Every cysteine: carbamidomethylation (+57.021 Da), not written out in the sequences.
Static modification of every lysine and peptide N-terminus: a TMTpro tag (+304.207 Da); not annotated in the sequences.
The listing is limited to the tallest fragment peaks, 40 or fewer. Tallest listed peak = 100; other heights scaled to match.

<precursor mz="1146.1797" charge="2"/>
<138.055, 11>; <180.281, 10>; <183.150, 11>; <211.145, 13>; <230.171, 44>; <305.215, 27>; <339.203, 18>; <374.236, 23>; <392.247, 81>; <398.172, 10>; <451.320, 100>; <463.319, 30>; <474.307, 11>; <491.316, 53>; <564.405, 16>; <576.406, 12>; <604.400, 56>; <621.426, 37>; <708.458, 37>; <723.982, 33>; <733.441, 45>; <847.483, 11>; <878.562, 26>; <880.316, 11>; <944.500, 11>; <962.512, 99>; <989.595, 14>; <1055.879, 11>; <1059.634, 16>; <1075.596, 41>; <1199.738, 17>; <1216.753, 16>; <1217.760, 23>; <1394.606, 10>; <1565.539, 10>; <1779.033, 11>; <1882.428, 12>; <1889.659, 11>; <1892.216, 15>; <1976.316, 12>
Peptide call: SVLEGGDIPLQGLSGLK
Conf.: almost certain, 99%
Chemical formula: C90[13C]14H177N21[15N]4O31 | Mass error: +2.4 ppm | Bond coverage: 12 of 16 | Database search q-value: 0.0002
Ions assigned: 183.150 = internal IP-CO; 211.145 = internal IP; 305.215 = tag ion; 339.203 = internal PLQ; 392.247 = b1; 451.320 = y1; 463.319 = a2; 491.316 = b2; 564.405 = y2; 576.406 = a3; 604.400 = b3; 621.426 = y3; 708.458 = y4; 733.441 = b4; 847.483 = b6; 878.562 = y6; 944.500 = b7-H2O; 962.512 = b7; 989.595 = y7-NH3; 1075.596 = b8; 1199.738 = y9-NH3; 1216.753 = y9; 1217.760 = y9 isotope

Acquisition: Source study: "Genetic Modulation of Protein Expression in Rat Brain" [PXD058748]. The sample was taken from Rattus norvegicus. Conditions of this sample: material: whole brain. Digestion of the proteins employed trypsin. Note that the data were acquired on Orbitrap Fusion with HCD fragmentation.